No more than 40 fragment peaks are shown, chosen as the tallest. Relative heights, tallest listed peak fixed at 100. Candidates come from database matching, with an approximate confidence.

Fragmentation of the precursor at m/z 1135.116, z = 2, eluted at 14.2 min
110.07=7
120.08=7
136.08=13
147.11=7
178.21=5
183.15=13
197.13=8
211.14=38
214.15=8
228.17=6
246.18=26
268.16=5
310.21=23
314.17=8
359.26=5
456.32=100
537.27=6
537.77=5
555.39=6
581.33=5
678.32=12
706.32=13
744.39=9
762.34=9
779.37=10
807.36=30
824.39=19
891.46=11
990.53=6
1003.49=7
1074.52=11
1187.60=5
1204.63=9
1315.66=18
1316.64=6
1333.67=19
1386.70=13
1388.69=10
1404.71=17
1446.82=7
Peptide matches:
- QISQEHTPVALEAYFVPLVK 90%
Mods: none | Molecular formula: C106H165N25O30 | Calculated mass: 2268.2154 Da | Intensity explained: 82% | Cleavages seen: 9 of 19 | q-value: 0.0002 | Observed mass: 2268.217 Da | Residues whose order the peaks leave open: Q1-T7, P8-L11, Y14-F15
Peak assignments:
110.07=7 [immonium H]
120.08=7 [immonium F]
136.08=13 [immonium Y]
147.11=7 [y1]
178.21=5 [unassigned]
183.15=13 [internal-PL-CO]
197.13=8 [internal-PV]
211.14=38 [internal-PL]
214.15=8 [a2]
228.17=6 [y2-H2O]
246.18=26 [y2]
268.16=5 [internal-PVA]
310.21=23 [internal-VPL]
314.17=8 [internal-ALE]
359.26=5 [y3]
456.32=100 [y4]
537.27=6 [b10-H2O++]
537.77=5 [b10-NH3++]
555.39=6 [y5]
581.33=5 [y10-NH3++]
678.32=12 [unassigned]
706.32=13 [unassigned]
744.39=9 [unassigned]
762.34=9 [unassigned]
779.37=10 [unassigned]
807.36=30 [b7-NH3]
824.39=19 [b7]
891.46=11 [unassigned]
990.53=6 [unassigned]
1003.49=7 [unassigned]
1074.52=11 [b10-NH3]
1187.60=5 [b11-NH3]
1204.63=9 [b11]
1315.66=18 [b12-H2O]
1316.64=6 [b12-NH3]
1333.67=19 [b12]
1386.70=13 [b13-H2O]
1388.69=10 [unassigned]
1404.71=17 [b13]
1446.82=7 [unassigned]

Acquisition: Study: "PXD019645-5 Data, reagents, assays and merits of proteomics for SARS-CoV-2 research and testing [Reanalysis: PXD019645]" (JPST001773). Proteolytic enzyme: trypsin. MS used: Orbitrap Fusion Lumos.